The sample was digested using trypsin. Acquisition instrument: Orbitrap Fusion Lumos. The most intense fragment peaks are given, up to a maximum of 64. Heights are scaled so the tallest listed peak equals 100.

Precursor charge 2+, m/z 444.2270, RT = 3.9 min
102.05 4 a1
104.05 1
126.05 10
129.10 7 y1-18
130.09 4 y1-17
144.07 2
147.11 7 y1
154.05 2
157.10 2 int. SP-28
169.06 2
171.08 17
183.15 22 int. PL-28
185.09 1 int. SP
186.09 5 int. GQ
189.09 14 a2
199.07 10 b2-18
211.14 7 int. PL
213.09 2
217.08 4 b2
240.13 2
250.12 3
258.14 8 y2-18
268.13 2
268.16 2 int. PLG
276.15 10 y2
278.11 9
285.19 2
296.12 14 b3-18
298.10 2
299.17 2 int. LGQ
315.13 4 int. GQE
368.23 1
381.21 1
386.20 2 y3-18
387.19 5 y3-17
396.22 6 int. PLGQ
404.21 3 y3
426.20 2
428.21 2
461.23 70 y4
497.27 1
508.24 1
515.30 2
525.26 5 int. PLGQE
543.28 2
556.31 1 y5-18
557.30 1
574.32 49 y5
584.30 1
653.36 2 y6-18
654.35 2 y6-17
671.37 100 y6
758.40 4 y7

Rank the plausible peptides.
ESPLGQEK
Confidence: secure, 99%